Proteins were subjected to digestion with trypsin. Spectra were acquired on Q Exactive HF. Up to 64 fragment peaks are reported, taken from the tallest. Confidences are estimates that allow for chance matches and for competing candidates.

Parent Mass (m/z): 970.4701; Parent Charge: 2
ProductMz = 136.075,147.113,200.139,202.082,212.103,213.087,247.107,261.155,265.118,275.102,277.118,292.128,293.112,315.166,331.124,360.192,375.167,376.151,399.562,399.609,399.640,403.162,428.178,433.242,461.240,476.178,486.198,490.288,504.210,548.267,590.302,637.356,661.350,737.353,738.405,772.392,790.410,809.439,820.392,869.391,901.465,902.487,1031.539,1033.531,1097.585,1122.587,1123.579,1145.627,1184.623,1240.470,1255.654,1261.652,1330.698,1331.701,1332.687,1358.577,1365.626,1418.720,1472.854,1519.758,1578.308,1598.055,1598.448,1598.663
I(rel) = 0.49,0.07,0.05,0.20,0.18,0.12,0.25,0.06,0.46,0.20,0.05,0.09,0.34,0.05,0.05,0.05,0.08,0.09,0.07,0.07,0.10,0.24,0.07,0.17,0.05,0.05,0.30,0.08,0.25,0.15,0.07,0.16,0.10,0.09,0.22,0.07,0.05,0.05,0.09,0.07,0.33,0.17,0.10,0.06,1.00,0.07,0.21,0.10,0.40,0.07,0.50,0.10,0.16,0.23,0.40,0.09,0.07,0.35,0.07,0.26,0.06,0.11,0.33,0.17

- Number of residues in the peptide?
  16 amino acid residues.

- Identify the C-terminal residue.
  Residue: lysine (K).

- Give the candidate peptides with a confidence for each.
  1. EYQTYASPVYTFETIK - 0.99

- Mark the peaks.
  immonium Y	136.075
y1	147.113
a2	265.118
b2-H2O	275.102
internal FE	277.118
internal YQ	292.128
b2	293.112
internal PVY	360.192
b3-H2O	403.162
internal PVYT	461.240
y4	490.288
b4-H2O	504.210
y5	637.356
internal PVYTFE	737.353
y6	738.405
y7	901.465
y9	1097.585
y10	1184.623
y11	1255.654
y12	1418.720
y13	1519.758
Looks chimeric with: YESNIADLEIQLDTANK [z=2] - y2 261.155, y4 433.242, y5 548.267, y6 661.350, y8 902.487, y9 1031.539